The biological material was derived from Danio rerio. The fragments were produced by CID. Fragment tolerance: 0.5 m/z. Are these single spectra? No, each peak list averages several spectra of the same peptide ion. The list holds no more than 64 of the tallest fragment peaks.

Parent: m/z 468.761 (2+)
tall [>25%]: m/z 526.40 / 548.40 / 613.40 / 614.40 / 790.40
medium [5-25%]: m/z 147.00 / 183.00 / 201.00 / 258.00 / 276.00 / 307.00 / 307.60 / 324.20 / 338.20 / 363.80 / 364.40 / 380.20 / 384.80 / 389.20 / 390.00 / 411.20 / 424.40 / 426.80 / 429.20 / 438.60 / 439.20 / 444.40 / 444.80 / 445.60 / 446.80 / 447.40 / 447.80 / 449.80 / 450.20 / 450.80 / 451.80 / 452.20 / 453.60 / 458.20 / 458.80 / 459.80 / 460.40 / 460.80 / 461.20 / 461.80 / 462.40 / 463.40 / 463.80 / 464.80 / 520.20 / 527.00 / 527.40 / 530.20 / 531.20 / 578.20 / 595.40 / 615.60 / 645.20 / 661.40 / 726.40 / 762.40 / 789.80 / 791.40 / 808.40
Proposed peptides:
#1 Q[-17.0265]VISHLEK (prob. 99%)
Modifications: cyclisation to pyroglutamate on Q1
Explained intensity: 46%
Backbone bonds with an ion: 6 of 7
Order taken from the database: Q1-V2
Assignments: {"y1": 147.00, "y3": 389.20, "y4": 526.40, "y5": 613.40, "y6": 726.40, "y6^2": 363.80, "b3": 324.20, "b4": 411.20, "b5": 548.40, "b6": 661.40, "b7": 790.40, "b5-H2O": 530.20, "a7": 762.40, "parent-H2O^2": 459.80, "y5 isotope": 614.40, "b7 isotope": 791.40}